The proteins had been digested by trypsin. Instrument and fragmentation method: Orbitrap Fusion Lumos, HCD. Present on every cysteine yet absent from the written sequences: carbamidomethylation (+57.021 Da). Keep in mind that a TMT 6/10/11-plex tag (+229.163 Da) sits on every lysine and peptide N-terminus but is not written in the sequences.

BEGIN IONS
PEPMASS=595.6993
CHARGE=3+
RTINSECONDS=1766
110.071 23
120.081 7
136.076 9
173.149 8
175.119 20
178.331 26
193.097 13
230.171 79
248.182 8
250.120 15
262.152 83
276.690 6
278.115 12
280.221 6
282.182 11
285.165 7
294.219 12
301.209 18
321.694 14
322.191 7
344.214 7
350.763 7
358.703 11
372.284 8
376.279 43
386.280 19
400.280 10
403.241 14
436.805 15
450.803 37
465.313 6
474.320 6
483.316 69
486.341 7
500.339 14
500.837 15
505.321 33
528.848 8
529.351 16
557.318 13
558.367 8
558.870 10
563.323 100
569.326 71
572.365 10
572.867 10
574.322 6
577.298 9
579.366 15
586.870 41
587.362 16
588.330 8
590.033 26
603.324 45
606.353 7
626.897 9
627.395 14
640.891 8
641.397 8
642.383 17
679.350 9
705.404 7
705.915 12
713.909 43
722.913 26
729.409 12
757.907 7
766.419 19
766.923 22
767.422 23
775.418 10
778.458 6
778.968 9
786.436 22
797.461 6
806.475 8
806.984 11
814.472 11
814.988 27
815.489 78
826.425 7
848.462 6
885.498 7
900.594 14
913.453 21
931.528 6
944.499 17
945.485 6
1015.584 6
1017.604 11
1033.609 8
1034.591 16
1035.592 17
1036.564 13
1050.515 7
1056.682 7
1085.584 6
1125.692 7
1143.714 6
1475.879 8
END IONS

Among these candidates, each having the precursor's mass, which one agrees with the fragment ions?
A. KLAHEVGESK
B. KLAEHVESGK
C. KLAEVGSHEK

C
The counts of b and y ions that match are 6 for A, 9 for B and 20 for C.

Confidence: 0.99
Peak assignments: 376.279 [y1], 505.321 [y2], 642.383 [y3], 321.694 [y3²⁺], 729.409 [y4], 786.436 [y5], 885.498 [y6], 1085.584 [y8], 294.219 [b1²⁺], 350.763 [b2²⁺], 386.280 [b3²⁺], 900.594 [b4], 450.803 [b4²⁺], 500.339 [b5²⁺], 1056.682 [b6], 528.848 [b6²⁺], 1143.714 [b7], 572.365 [b7²⁺], 640.891 [b8²⁺], 705.404 [b9²⁺], 1125.692 [b7-H2O], 590.033 [parent-NH3³⁺], 110.071 [imm(H)], 230.171 [cleaved tag], 500.837 [b5²⁺+i], 572.867 [b7²⁺+i], 641.397 [b8²⁺+i]